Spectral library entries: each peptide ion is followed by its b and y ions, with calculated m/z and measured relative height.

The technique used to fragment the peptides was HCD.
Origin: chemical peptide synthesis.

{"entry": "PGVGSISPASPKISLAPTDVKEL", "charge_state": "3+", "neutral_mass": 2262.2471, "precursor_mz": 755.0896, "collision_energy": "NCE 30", "ms2": [[132.102,385,"y1"],[155.081,10000,"b2"],[254.150,5366,"b3"],[261.145,876,"y2"],[311.171,3123,"b4"],[389.239,6899,"y3"],[398.203,2477,"b5"],[401.221,872,"y7^2+"],[488.308,3606,"y4"],[493.282,2974,"y9^2+"],[511.287,2031,"b6"],[539.798,236,"b12^2+"],[596.340,2172,"b13^2+"],[598.320,5225,"b7"],[603.335,773,"y5"],[639.856,850,"b14^2+"],[695.372,281,"b8"],[696.398,857,"b15^2+"],[704.383,515,"y6"],[705.914,1055,"y13^2+"],[731.917,1475,"b16^2+"],[749.430,1682,"y14^2+"],[766.409,1558,"b9"],[801.435,6851,"y7"],[830.967,332,"b18^2+"],[833.475,2217,"y16^2+"],[853.441,4851,"b10"],[872.472,3113,"y8"],[876.991,2467,"y17^2+"],[888.481,5273,"b19^2+"],[933.533,631,"y18^2+"],[938.015,1188,"b20^2+"],[977.049,774,"y19^2+"],[985.556,744,"y9"],[1002.062,403,"b21^2+"],[1005.560,2761,"y20^2+"],[1055.094,1033,"y21^2+"],[1072.589,2539,"y10"],[1078.589,834,"b12"],[1083.604,1411,"y22^2+"],[1185.672,1005,"y11"],[1191.673,419,"b13"],[1278.705,550,"b14"],[1391.789,257,"b15"],[1410.820,522,"y13"],[1462.826,605,"b16"]]}

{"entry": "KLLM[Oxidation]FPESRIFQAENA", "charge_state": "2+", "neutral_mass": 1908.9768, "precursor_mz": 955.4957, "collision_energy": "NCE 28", "ms2": [[204.098,2113,"y2"],[242.186,1561,"b2"],[333.140,638,"y3"],[355.270,3328,"b3"],[404.178,1099,"y4"],[502.306,1433,"b4"],[532.236,1074,"y5"],[559.805,298,"b9^2+"],[649.374,4243,"b5"],[679.305,554,"y6"],[689.881,698,"b11^2+"],[704.846,349,"y12^2+"],[753.911,4385,"b12^2+"],[789.429,4382,"b13^2+"],[792.389,308,"y7"],[834.906,497,"y14^2+"],[853.950,9849,"b14^2+"],[875.470,1421,"b7"],[891.448,681,"y15^2+"],[910.972,6533,"b15^2+"],[948.490,962,"y8"],[1035.522,2346,"y9"],[1118.603,452,"b9"],[1164.564,613,"y10"],[1231.687,750,"b10"],[1261.617,10000,"y11"],[1378.755,590,"b11"],[1408.686,2289,"y12"]]}

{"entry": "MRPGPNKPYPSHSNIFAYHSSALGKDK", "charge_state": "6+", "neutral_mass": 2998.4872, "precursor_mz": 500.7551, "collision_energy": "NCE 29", "ms2": [[147.113,2883,"y1"],[195.621,193,"y3^2+"],[224.132,1561,"y4^2+"],[262.140,3604,"y2"],[270.142,1416,"b5^2+"],[280.674,978,"y5^2+"],[288.149,9707,"b2"],[314.838,2810,"y9^3+"],[316.192,286,"y6^2+"],[327.163,661,"b6^2+"],[359.708,721,"y7^2+"],[369.193,1144,"y10^3+"],[380.199,1155,"b10^3+"],[390.235,1096,"y3"],[391.211,1305,"b7^2+"],[392.872,538,"y11^3+"],[403.224,4717,"y8^2+"],[439.737,928,"b8^2+"],[441.895,756,"y12^3+"],[442.223,5542,"b4"],[447.256,10000,"y4"],[454.896,1349,"b12^3+"],[471.754,7383,"y9^2+"],[479.589,632,"y13^3+"],[483.907,1549,"b13^3+"],[517.604,455,"y14^3+"],[521.269,1913,"b9^2+"],[521.921,6255,"b14^3+"],[539.276,765,"b5"],[546.614,459,"y15^3+"],[553.285,2830,"y10^2+"],[559.616,4592,"b15^3+"],[588.804,8662,"y11^2+"],[592.301,2808,"y16^3+"],[608.638,1736,"b16^3+"],[613.311,2147,"b11^2+"],[621.311,883,"y17^3+"],[631.377,1418,"y6"],[632.318,2603,"b17^3+"],[653.319,8706,"b6"],[653.662,9658,"y18^3+"],[662.338,5913,"y12^2+"],[681.840,948,"b12^2+"],[708.017,2208,"y19^3+"],[718.409,1693,"y7"],[718.880,1279,"y13^2+"],[775.902,634,"y14^2+"],[781.414,3196,"b7"],[805.441,2690,"y8"],[819.418,756,"y15^2+"],[838.920,687,"b15^2+"],[887.947,366,"y16^2+"],[912.454,357,"b16^2+"],[942.500,612,"y9"],[947.973,1097,"b17^2+"]]}

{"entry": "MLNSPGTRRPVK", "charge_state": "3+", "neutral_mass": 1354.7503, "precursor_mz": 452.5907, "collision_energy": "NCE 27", "ms2": [[147.113,33,"y1"],[245.132,562,"b2"],[343.234,39,"y3"],[359.175,60,"b3"],[455.783,330,"y8^2+"],[499.299,822,"y9^2+"],[556.320,10000,"y10^2+"],[612.862,5703,"y11^2+"]]}

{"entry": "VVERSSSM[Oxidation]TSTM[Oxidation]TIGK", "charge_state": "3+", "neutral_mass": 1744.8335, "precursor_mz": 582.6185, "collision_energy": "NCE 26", "ms2": [[147.113,257,"y1"],[199.144,2340,"b2"],[204.134,1538,"y2"],[333.678,125,"y6^2+"],[373.196,152,"b7^2+"],[377.194,120,"y7^2+"],[418.266,536,"y4"],[427.718,250,"y8^2+"],[446.713,900,"b8^2+"],[484.288,192,"b4"],[497.237,565,"b9^2+"],[501.236,518,"y9^2+"],[565.301,948,"y5"],[658.352,762,"b6"],[666.349,2651,"y6"],[709.834,502,"y13^2+"],[745.384,1389,"b7"],[753.381,2700,"y7"],[771.861,818,"b14^2+"],[774.356,10000,"y14^2+"],[823.890,3474,"y15^2+"],[854.429,2891,"y8"],[892.419,1483,"b8"],[993.467,630,"b9"],[1001.464,189,"y9"]]}

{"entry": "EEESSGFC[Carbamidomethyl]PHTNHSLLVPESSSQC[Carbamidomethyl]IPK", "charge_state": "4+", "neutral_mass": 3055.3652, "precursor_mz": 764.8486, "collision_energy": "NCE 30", "ms2": [[147.113,1217,"y1"],[244.166,7095,"y2"],[259.092,2382,"b2"],[357.250,247,"y3"],[388.135,405,"b3"],[517.280,442,"y4"],[566.769,10000,"y10^2+"],[645.339,425,"y5"],[732.371,2097,"y6"],[819.403,1992,"y7"],[856.852,1808,"b15^2+"],[906.435,5049,"y8"],[913.394,2296,"b16^2+"],[962.928,1136,"b17^2+"],[1035.478,2162,"y9"],[1132.530,9722,"y10"]]}

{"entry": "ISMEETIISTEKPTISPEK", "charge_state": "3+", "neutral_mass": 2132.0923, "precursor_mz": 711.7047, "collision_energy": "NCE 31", "ms2": [[147.113,3562,"y1"],[187.108,1191,"y3^2+"],[201.123,8994,"b2"],[276.155,495,"y2"],[373.208,5889,"y3"],[460.240,4602,"y4"],[461.206,411,"b4"],[565.309,572,"y10^2+"],[573.324,458,"y5"],[608.825,3757,"y11^2+"],[665.367,5225,"y12^2+"],[674.372,527,"y6"],[691.297,1423,"b6"],[721.909,3032,"y13^2+"],[771.425,8535,"y7"],[772.432,6689,"y14^2+"],[804.381,931,"b7"],[836.954,6284,"y15^2+"],[899.520,2949,"y8"],[901.475,7861,"y16^2+"],[966.995,6841,"y17^2+"],[1010.511,10000,"y18^2+"],[1028.562,1880,"y9"],[1129.610,2910,"y10"],[1216.642,9009,"y11"],[1329.726,5645,"y12"],[1442.810,1235,"y13"],[1543.858,643,"y14"]]}

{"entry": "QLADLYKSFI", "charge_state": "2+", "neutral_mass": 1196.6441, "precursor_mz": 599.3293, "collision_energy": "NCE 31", "ms2": [[132.102,5972,"y1"],[242.150,6738,"b2"],[279.170,5420,"y2"],[313.187,2461,"b3"],[366.202,649,"y3"],[428.214,1052,"b4"],[494.297,8984,"y4"],[533.782,1932,"b9^2+"],[657.361,10000,"y5"],[770.445,4541,"y6"],[885.472,5742,"y7"],[956.509,6895,"y8"],[1066.557,851,"b9"]]}

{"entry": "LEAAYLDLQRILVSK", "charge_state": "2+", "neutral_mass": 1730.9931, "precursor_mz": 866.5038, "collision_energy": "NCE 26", "ms2": [[147.113,1644,"y1"],[234.145,10000,"y2"],[243.134,2776,"b2"],[314.171,2742,"b3"],[333.213,5156,"y3"],[385.208,2471,"b4"],[446.297,2522,"y4"],[548.271,1984,"b5"],[559.381,983,"y5"],[587.317,3220,"b10^2+"],[643.859,4548,"b11^2+"],[661.356,1234,"b6"],[674.403,1538,"y11^2+"],[700.401,2139,"b12^2+"],[709.922,2015,"y12^2+"],[715.482,1646,"y6"],[745.440,7759,"y13^2+"],[749.935,1312,"b13^2+"],[776.383,2206,"b7"],[793.451,612,"b14^2+"],[809.962,1074,"y14^2+"],[843.541,1615,"y7"],[889.467,533,"b8"],[956.625,3706,"y8"],[1017.525,268,"b9"],[1071.652,3752,"y9"],[1173.626,1097,"b10"],[1184.736,3623,"y10"],[1286.710,2166,"b11"],[1347.799,2109,"y11"],[1399.794,3730,"b12"],[1418.837,707,"y12"],[1489.874,537,"y13"],[1498.863,6001,"b13"],[1585.895,960,"b14"]]}

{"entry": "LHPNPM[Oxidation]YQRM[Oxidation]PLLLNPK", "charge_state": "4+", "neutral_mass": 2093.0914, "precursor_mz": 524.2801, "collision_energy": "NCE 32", "ms2": [[147.113,2607,"y1"],[244.166,6431,"y2"],[251.150,10000,"b2"],[280.153,1583,"b5^2+"],[353.671,1421,"b6^2+"],[358.208,2747,"y3"],[385.191,1294,"b9^3+"],[397.760,344,"y7^2+"],[434.202,2803,"b10^3+"],[462.246,6382,"b4"],[471.293,3623,"y4"],[544.958,2036,"y13^3+"],[549.329,839,"y9^2+"],[559.299,919,"b5"],[577.282,818,"b9^2+"],[584.377,8721,"y5"],[613.358,1214,"y10^2+"],[615.323,486,"y15^3+"],[650.800,4243,"b10^2+"],[661.010,398,"y16^3+"],[694.890,4019,"y11^2+"],[697.461,376,"y6"],[706.334,960,"b6"],[755.868,389,"b12^2+"],[768.407,374,"y12^2+"],[794.513,744,"y7"],[816.934,851,"y13^2+"]]}